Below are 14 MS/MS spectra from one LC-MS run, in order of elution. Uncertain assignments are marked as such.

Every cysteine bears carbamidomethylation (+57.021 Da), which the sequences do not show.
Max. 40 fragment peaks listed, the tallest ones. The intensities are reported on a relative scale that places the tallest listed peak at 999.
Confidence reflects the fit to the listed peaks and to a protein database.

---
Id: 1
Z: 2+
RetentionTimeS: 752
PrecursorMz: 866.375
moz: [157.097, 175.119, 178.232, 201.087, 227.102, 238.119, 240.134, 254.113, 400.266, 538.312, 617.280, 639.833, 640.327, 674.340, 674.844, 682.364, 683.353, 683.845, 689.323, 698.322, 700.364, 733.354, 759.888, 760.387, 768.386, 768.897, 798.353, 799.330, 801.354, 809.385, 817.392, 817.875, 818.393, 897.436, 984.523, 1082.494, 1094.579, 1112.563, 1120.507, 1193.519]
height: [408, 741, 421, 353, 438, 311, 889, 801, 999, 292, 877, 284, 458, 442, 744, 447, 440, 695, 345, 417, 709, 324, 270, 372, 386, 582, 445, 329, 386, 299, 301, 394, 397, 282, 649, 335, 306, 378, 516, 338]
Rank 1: VAS[+79.9663]PSQGQVGSSS[+79.9663]PKR - fair, 65%; or VASPS[+79.9663]QGQVGSSS[+79.9663]PKR - speculative, 10%; or VAS[+79.9663]PSQGQVGSS[+79.9663]SPKR - speculative, 5%
Too few site-determining ions to place the modification firmly.
From protein: Plakophilin-4 (Pkp4, Q68FH0); Neutral mass: 1730.735 Da
Peaks accounted for (first sequence): 175.119 = y1, 400.266 = y3, 798.353 = y7, 897.436 = y8, 1082.494 = y10, 700.364 = y7-H3PO4, 984.523 = y10-H3PO4, 1112.563 = y11-H3PO4, 1193.519 = y11-NH3, 689.323 = y13-NH3(2+), 240.134 = b3-H3PO4, 817.392 = parent-H3PO4(2+)

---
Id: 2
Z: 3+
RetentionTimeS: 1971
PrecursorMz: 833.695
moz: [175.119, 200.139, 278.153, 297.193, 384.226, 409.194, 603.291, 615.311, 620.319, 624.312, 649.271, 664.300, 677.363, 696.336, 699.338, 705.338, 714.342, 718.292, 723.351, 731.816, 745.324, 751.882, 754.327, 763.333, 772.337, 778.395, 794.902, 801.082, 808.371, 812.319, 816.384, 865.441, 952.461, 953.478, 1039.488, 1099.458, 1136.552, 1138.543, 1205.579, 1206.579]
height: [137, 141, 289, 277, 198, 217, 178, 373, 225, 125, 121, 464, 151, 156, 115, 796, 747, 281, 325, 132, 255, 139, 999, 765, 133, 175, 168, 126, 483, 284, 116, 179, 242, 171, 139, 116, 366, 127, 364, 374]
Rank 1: S[+79.9663]NSTETLSPAKS[+79.9663]PSSSTGSIASSR - tentative, 50%; or SNS[+79.9663]TETLSPAKS[+79.9663]PSSSTGSIASSR - speculative, 15%; or SNST[+79.9663]ETLSPAKS[+79.9663]PSSSTGSIASSR - speculative, 10%; or S[+79.9663]NSTETLS[+79.9663]PAKSPSSSTGSIASSR - speculative, 5%
Too few site-determining ions to place the modification firmly.
Neutral mass: 2498.063 Da
Peaks accounted for (first sequence): 175.119 = y1, 677.363 = y7, 778.395 = y8, 865.441 = y9, 952.461 = y10, 1039.488 = y11, 1136.552 = y12, 1205.579 = y13-H3PO4, 603.291 = y13-H3PO4(2+), 794.902 = y17-H3PO4(2+), 1206.579 = y13-H3PO4 iso1

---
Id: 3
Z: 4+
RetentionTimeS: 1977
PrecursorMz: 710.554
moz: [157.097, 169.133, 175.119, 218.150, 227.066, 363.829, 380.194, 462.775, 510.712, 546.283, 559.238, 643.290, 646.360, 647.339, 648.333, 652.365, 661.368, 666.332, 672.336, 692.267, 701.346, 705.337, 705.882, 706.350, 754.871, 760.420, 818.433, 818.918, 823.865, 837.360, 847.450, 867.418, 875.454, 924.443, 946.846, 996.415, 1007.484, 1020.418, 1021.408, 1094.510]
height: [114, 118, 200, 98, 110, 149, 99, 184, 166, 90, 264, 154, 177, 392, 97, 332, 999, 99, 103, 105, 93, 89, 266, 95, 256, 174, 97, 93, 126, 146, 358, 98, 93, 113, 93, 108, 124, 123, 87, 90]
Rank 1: GMHM[+15.9949]HQVGGS[+79.9663]PPASSTSSCSLTNDVAK - tentative, 50%; or GM[+15.9949]HMHQVGGS[+79.9663]PPASSTSSCSLTNDVAK - tentative, 40%
Too few site-determining ions to place the modification firmly.
From protein: Regulatory-associated protein of mTOR (Rptor, Q8K4Q0); Neutral mass: 2838.187 Da
Peaks accounted for (first sequence): 218.150 = y2, 546.283 = y5, 647.339 = y6, 760.420 = y7, 847.450 = y8, 1007.484 = y9, 1094.510 = y10, 837.360 = b7, 692.267 = b13(2+), 924.443 = y19-H3PO4(2+), 1020.418 = b10-H3PO4, 510.712 = b10-H3PO4(2+), 559.238 = b11-H3PO4(2+), 643.290 = b13-H3PO4(2+)

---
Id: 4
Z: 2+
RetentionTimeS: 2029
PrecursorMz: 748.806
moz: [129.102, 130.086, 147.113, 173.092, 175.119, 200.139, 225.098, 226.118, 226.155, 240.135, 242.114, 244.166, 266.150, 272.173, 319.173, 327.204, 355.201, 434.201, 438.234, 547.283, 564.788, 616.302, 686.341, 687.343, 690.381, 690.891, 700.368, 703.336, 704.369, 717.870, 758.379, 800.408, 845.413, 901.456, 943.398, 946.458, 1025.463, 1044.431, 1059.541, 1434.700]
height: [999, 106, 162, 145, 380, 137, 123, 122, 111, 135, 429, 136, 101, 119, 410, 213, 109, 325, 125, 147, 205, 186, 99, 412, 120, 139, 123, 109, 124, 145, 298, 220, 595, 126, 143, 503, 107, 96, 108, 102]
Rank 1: TAS[+79.9663]LTSAAS[+79.9663]IDGSR - good, 95%
Modified residues: phosphorylation on S3 and phosphorylation on S9; From protein: Protein NDRG2 (Ndrg2, Q9QYG0); Neutral mass: 1495.597 Da; Residues whose order the peaks leave open: T1-A2, S3-L4, S6-S9, G12-S13
Peaks accounted for: 175.119 = y1, 319.173 = y3, 434.201 = y4, 547.283 = y5, 943.398 = y9, 1044.431 = y10, 173.092 = b2, 616.302 = y6-H3PO4, 687.343 = y7-H3PO4, 758.379 = y8-H3PO4, 845.413 = y9-H3PO4, 946.458 = y10-H3PO4, 1059.541 = y11-H3PO4, 242.114 = b3-H3PO4, 355.201 = b4-H3PO4

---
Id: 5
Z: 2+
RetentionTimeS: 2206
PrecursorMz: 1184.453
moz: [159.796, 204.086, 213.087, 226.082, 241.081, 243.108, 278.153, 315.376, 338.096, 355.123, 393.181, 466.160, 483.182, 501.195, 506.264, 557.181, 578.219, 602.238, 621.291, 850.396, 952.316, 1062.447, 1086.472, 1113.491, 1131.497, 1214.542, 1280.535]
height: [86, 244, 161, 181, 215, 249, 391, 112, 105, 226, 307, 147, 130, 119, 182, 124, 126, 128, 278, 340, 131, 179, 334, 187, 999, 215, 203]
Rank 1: EENQTGPTTT[+79.9663]PS[+79.9663]DTQDLDMK - tentative, 50%; or EENQTGPT[+79.9663]TTPS[+79.9663]DTQDLDMK - speculative, 20%; or EENQTGPTT[+79.9663]TPS[+79.9663]DTQDLDMK - speculative, 10%; or EENQT[+79.9663]GPTTTPS[+79.9663]DTQDLDMK - speculative, 5%
Too few site-determining ions to place the modification firmly.
From protein: Paralemmin-1 (Palm, Q9Z0P4); Neutral mass: 2366.891 Da
Peaks accounted for (first sequence): 278.153 = y2, 393.181 = y3, 506.264 = y4, 621.291 = y5, 850.396 = y7, 501.195 = b4, 602.238 = b5, 1131.497 = y10-H3PO4, 241.081 = b2-H2O, 355.123 = b3-H2O, 483.182 = b4-H2O, 243.108 = int. NQ, 578.219 = int. PTTT[+79.9663]P

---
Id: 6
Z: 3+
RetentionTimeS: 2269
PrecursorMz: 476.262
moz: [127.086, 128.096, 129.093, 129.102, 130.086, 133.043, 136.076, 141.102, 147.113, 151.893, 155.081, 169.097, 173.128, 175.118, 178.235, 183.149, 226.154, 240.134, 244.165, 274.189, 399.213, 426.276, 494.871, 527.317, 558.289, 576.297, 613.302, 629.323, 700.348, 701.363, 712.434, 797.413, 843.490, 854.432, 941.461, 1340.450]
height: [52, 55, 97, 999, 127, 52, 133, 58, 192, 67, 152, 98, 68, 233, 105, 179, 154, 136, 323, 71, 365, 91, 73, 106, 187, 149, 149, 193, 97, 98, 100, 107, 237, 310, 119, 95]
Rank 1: KFPISTTKIS[+79.9663]PK - good, 90%
Modified residues: phosphorylation on S10; From protein: Protein phosphatase 1 regulatory subunit 12A (Ppp1r12a, Q9DBR7); Neutral mass: 1425.764 Da; Residues whose order the peaks leave open: K1-F2, P3-I4, T6-S10
Peaks accounted for: 147.113 = y1, 244.165 = y2, 854.432 = y7, 941.461 = y8, 576.297 = y10(2+), 129.102 = y1-H2O, 130.086 = y1-NH3, 226.154 = y2-H2O, 426.276 = y4-H3PO4, 843.490 = y8-H3PO4, 527.317 = y10-H3PO4(2+)

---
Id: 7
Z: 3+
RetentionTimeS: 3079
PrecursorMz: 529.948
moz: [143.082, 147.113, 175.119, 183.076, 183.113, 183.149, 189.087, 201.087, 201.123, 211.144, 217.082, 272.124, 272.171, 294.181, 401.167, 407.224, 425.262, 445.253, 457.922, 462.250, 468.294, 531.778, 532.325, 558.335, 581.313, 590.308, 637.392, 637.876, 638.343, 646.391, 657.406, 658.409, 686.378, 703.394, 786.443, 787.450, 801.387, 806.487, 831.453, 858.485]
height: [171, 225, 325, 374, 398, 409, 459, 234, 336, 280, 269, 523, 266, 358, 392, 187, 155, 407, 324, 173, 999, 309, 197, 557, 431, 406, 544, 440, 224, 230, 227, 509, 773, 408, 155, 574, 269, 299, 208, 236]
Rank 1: SEPLVSGIRT[+79.9663]PPVR - tentative, 45%; or SEPLVS[+79.9663]GIRTPPVR - tentative, 40%
Too few site-determining ions to place the modification firmly.
From protein: Phosphatase and actin regulator 3 (Phactr3, Q8BYK5); Neutral mass: 1586.822 Da
Peaks accounted for (first sequence): 175.119 = y1, 468.294 = y4, 531.778 = y9(2+), 581.313 = y10(2+), 686.378 = y12(2+), 457.922 = y12(3+), 217.082 = b2, 532.325 = y10-H3PO4(2+), 637.392 = y12-H3PO4(2+), 189.087 = a2, 294.181 = int. PPV

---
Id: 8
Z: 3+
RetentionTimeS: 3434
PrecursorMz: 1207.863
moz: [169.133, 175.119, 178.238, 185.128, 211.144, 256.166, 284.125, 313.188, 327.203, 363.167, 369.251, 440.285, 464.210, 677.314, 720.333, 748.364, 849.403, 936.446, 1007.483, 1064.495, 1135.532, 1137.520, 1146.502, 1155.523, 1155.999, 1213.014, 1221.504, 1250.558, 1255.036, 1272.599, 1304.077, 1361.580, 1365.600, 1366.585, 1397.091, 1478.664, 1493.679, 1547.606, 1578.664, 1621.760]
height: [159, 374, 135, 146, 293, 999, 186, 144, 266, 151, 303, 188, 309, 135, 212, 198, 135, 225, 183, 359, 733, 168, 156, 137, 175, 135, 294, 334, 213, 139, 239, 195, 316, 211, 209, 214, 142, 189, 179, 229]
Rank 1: AALLAQYADVT[+79.9663]DEEDEADKKDDAGASTANVSSDR - firm, 99%
Modified residues: phosphorylation on T11; From protein: Coiled-coil domain-containing protein 43 (Ccdc43, Q9CR29); Neutral mass: 3620.567 Da; Residues whose order the peaks leave open: A1-L3, Q6-T11, D12-D18, N29-V30, S31-D33
Peaks accounted for: 175.119 = y1, 464.210 = y4, 677.314 = y6, 748.364 = y7, 849.403 = y8, 936.446 = y9, 1007.483 = y10, 1064.495 = y11, 1135.532 = y12, 1250.558 = y13, 1365.600 = y14, 1493.679 = y15, 1621.760 = y16, 1213.014 = y23(2+), 256.166 = b3, 369.251 = b4, 440.285 = b5, 1146.502 = y22-H2O(2+), 1304.077 = y25-H3PO4(2+), 1361.580 = y26-H3PO4(2+), 1397.091 = y27-H3PO4(2+), 1137.520 = b21-H3PO4(2+), 185.128 = int. AL, 313.188 = int. LAQ, 363.167 = int. AQY

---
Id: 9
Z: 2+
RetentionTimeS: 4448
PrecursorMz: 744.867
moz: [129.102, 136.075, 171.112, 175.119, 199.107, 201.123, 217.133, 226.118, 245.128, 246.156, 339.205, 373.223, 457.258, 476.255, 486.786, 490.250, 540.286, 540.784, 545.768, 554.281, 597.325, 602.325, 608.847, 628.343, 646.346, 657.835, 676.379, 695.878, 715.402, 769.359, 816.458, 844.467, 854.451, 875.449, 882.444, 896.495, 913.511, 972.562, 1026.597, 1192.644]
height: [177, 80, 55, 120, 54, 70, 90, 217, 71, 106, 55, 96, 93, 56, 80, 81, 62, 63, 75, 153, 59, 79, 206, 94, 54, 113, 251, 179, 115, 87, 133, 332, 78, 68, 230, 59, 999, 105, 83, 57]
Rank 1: SSPFKVS[+79.9663]PLSFGR - firm, 99%
Modified residues: phosphorylation on S7; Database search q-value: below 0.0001; From protein: Caveolae-associated protein 2 (Cavin2, Q63918); Neutral mass: 1487.719 Da; Residues whose order the peaks leave open: P3-V6, P8-G12
Peaks accounted for: 175.119 = y1, 676.379 = y6, 657.835 = y11(2+), 646.346 = b6, 844.467 = y8-H3PO4, 972.562 = y9-H3PO4, 486.786 = y9-H3PO4(2+), 608.847 = y11-H3PO4(2+), 628.343 = b6-H2O, 695.878 = parent-H3PO4(2+), 373.223 = int. PFK

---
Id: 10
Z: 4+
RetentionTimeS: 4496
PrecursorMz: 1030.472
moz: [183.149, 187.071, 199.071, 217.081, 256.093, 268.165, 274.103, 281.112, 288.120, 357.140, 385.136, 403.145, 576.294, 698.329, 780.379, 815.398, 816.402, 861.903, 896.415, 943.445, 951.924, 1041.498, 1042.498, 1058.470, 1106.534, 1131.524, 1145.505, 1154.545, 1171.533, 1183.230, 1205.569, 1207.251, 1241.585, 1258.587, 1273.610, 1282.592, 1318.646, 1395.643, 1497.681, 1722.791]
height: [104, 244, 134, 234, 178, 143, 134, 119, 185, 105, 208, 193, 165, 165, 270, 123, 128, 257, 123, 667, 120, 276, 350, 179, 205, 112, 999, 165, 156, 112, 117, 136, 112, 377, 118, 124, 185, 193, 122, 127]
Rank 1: ADSEASSGPLLDDKASSKNDLQS[+79.9663]PTEHISDYGFGGVMGR - fair, 80%
Neutral mass: 4117.859 Da
Peaks accounted for: 576.294 = y6, 780.379 = y8, 943.445 = y9, 1058.470 = y10, 1145.505 = y11, 1258.587 = y12, 1395.643 = y13, 698.329 = y13(2+), 1722.791 = y16, 861.903 = y16(2+), 1282.592 = y36(3+), 187.071 = b2, 274.103 = b3, 403.145 = b4, 896.415 = y17-H3PO4(2+), 1131.524 = y21-H3PO4(2+), 256.093 = b3-H2O, 385.136 = b4-H2O, 1042.498 = b21-H2O(2+), 1106.534 = b22-H2O(2+), 199.071 = int. SE-H2O, 217.081 = int. SE, 268.165 = int. GPL, 288.120 = int. SEA

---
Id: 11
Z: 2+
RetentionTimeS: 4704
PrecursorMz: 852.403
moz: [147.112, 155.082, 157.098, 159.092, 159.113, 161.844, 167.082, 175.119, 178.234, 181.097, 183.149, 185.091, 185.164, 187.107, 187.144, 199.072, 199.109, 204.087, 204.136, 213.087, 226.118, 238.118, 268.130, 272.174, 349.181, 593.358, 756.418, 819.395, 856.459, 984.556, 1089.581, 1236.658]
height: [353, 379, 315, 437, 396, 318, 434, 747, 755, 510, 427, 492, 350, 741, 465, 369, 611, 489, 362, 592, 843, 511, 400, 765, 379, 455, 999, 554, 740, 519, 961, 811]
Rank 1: AS[+79.9663]TQFSFVYLAHPR - tentative, 60%; or AST[+79.9663]QFSFVYLAHPR - speculative, 30%
Too few site-determining ions to place the modification firmly.
From protein: DmX-like protein 2 (Dmxl2, Q8BPN8); Neutral mass: 1702.791 Da
Peaks accounted for (first sequence): 175.119 = y1, 272.174 = y2, 593.358 = y5, 756.418 = y6, 1089.581 = y9, 1236.658 = y10

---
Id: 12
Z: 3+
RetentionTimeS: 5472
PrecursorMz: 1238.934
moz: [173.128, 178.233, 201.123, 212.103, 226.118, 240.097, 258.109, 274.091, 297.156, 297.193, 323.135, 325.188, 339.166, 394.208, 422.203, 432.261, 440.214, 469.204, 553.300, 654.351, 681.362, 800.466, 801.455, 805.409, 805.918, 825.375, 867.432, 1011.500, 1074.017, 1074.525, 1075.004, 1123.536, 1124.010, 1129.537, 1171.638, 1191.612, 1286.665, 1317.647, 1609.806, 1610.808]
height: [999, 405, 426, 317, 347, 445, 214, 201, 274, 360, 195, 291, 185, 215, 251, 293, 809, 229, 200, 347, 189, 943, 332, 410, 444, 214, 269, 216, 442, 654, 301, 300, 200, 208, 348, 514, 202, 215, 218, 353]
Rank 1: SIEPGGIDITLSSSLPQAGDS[+79.9663]PPEDNKEPGTLWVK - good, 85%
Modified residues: phosphorylation on S21; From protein: Nuclear receptor coactivator 7 (Ncoa7, Q6DFV7); Neutral mass: 3713.780 Da; Residues whose order the peaks leave open: S1-I2, E3-I7, D8-S21, P22-E24, N26-E28, P29-L32, W33-K35
Peaks accounted for: 432.261 = y3, 800.466 = y7, 1171.638 = y10, 1286.665 = y11, 1609.806 = y14, 805.409 = y14(2+), 201.123 = b2, 654.351 = b7, 1074.017 = y20-H3PO4(2+), 1317.647 = y25-H3PO4(2+), 173.128 = a2, 212.103 = int. PGG, 297.156 = int. PQA, 325.188 = int. PGGI, 440.214 = int. PGGID, 469.204 = int. PQAGD, 553.300 = int. PGGIDI, 805.918 = y14(2+) iso1, 1074.525 = y20-H3PO4(2+) iso1, 1610.808 = y14 iso1

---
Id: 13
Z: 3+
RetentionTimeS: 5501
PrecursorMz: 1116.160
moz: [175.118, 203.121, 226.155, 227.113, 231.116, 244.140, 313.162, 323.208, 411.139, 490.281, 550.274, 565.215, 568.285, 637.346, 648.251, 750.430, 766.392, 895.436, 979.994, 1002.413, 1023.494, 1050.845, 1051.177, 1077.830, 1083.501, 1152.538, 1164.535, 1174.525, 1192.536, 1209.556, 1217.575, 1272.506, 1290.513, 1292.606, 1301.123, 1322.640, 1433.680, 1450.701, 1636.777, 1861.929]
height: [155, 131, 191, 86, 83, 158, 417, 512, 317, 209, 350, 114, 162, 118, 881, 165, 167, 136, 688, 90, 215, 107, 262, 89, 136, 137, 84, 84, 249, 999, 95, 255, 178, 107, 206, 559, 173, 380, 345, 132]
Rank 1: SRS[+79.9663]PGT[+79.9663]PAGEGSGSPPKWQIGEQEFEALMR - fair, 75%; or SRS[+79.9663]PGTPAGEGSGS[+79.9663]PPKWQIGEQEFEALMR - speculative, 20%; or SRS[+79.9663]PGTPAGEGS[+79.9663]GSPPKWQIGEQEFEALMR - speculative, 5%
Too few site-determining ions to place the modification firmly.
From protein: Alpha-adducin (Add1, Q9QYC0); Neutral mass: 3345.458 Da
Peaks accounted for (first sequence): 175.118 = y1, 490.281 = y4, 766.392 = y6, 895.436 = y7, 1023.494 = y8, 1152.538 = y9, 1209.556 = y10, 1322.640 = y11, 1450.701 = y12, 1636.777 = y13, 1861.929 = y15, 979.994 = y16(2+), 1301.123 = y24(2+), 244.140 = b2, 411.139 = b3, 565.215 = b5, 1192.536 = y10-NH3, 1433.680 = y12-NH3, 1292.606 = y24-NH3(2+), 227.113 = b2-NH3, 313.162 = b3-H3PO4, 648.251 = b6-H3PO4, 1002.413 = b10-H3PO4, 1290.513 = b14-H3PO4, 1083.501 = parent-H3PO4(3+), 226.155 = int. PK, 323.208 = int. PPK, 637.346 = int. PPKWQ, 750.430 = int. PPKWQI

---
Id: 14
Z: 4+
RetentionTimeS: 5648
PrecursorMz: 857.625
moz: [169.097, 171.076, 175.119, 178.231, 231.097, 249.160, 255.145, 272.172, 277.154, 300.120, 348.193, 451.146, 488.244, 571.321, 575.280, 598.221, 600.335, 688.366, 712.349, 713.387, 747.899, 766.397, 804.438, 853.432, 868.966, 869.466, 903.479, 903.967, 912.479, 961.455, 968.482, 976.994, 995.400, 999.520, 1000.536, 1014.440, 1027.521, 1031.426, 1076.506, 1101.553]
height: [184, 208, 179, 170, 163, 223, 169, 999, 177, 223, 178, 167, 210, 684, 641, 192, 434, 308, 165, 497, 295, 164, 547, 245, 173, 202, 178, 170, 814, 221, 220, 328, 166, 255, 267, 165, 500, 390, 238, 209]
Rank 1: S[+79.9663]TEESLSEDAFTESELS[+79.9663]PIREELLSSEPR - tentative, 40%; or ST[+79.9663]EESLSEDAFTESELS[+79.9663]PIREELLSSEPR - speculative, 35%; or STEES[+79.9663]LSEDAFTESELS[+79.9663]PIREELLSSEPR - speculative, 15%; or STEESLS[+79.9663]EDAFTESELS[+79.9663]PIREELLSSEPR - speculative, 10%
Too few site-determining ions to place the modification firmly.
From protein: Oxidation resistance protein 1 (Oxr1, Q4KMM3); Neutral mass: 3426.471 Da
Peaks accounted for (first sequence): 175.119 = y1, 272.172 = y2, 488.244 = y4, 575.280 = y5, 688.366 = y6, 713.387 = y12(2+), 853.432 = y14(2+), 961.455 = y16(2+), 1076.506 = y18(2+), 255.145 = y2-NH3, 912.479 = y8-H2O, 747.899 = y13-H3PO4(2+), 804.438 = y14-H3PO4(2+), 868.966 = y15-H3PO4(2+), 976.994 = y17-H3PO4(2+), 1027.521 = y18-H3PO4(2+), 171.076 = b2-H3PO4, 300.120 = b3-H3PO4, 1031.426 = b10-H3PO4, 231.097 = int. TE, 869.466 = y15-H3PO4(2+) iso1

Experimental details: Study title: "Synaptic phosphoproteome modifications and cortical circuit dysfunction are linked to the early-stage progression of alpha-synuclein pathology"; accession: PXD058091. The sample was taken from Mus musculus. Conditions of this sample: strain: C57; material: sensorimotor cortex homogenate; treatment: alpha-synuclein preformed fibrils; time: 3 months post-injection; extract: phosphopeptide enrichment (PolyMAC). The digestion used trypsin. Spectra from Orbitrap Fusion Lumos, fragmentation method HCD.